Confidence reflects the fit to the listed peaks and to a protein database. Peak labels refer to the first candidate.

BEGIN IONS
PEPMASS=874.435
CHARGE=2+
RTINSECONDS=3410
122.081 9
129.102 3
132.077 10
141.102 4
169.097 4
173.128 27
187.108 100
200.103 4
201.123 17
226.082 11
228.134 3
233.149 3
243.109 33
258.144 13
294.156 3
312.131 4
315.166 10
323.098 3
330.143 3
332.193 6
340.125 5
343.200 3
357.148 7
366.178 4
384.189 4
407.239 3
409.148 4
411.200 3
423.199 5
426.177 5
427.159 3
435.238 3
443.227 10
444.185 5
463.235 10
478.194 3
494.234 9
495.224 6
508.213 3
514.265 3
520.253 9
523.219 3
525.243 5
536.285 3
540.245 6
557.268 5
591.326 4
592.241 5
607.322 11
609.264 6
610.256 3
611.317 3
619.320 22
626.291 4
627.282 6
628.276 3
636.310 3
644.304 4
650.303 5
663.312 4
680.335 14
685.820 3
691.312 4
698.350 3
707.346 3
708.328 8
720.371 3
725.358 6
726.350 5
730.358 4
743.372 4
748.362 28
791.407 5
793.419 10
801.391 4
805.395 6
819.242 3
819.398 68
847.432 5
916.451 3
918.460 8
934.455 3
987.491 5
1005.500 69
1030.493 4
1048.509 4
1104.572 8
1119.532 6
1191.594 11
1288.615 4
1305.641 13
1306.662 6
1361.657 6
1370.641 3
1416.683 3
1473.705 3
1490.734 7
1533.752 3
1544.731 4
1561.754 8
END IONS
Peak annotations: 187.108: y2 +PA, 258.144: y3 +A, 680.335: y7, 793.419: y8 +I, 1005.500: y10 +PD, 1104.572: y11 +V, 1191.594: y12 +S, 1305.641: y13 +N, 201.123: b2 +SL, 315.166: b3 +N, 443.227: b4 +Q, 557.268: b5 +N, 644.304: b6 +S, 743.372: b7 +V, 1490.734: b14, 1561.754: b15 +A, 169.097: y2-18, 987.491: y10-18, 1288.615: y13-17, 1416.683: y14-17, 540.245: b5-17, 626.291: b6-18, 725.358: b7-18, 726.350: b7-17, 1473.705: b14-17, 1544.731: b15-17, 173.128: a2, 228.134: LN internal, 243.109: NQ internal, 294.156: HGV internal, 312.131: QNS-18 internal, 330.143: QNS internal, 366.178: DIH internal, 407.239: IHGV internal, 423.199: DIHG internal, 444.185: NQNS internal, 520.253: PDIHG internal, 619.320: PDIHGV internal
First choice: SLNQNSVPDIHGVEAPA, almost certain
Modifications: none
Intensity explained: 55%
Source protein: Dystroglycan 1 (DAG1, Q14118)
Protein positions: 265-281
Taxon: Homo sapiens
Order taken from the database: S1-L2, P8-D9, H11-E14, P16-A17

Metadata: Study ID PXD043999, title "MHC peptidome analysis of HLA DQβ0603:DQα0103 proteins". Organism of origin: Homo sapiens. HLA-DQ peptides eluted from purified protein, C18 cartridge cleanup (0.1% TFA wash, 50% acetonitrile elution), nanoLC C18 60 min gradient, Q Exactive data-dependent CID MS/MS, label free. Sample details: material: EBV-transformed B cell line, HLA-DQ peptidome. The peptides under study were measured in the absence of a protease digestion step. Tandem mass spectra were obtained on Q Exactive by means of HCD fragmentation.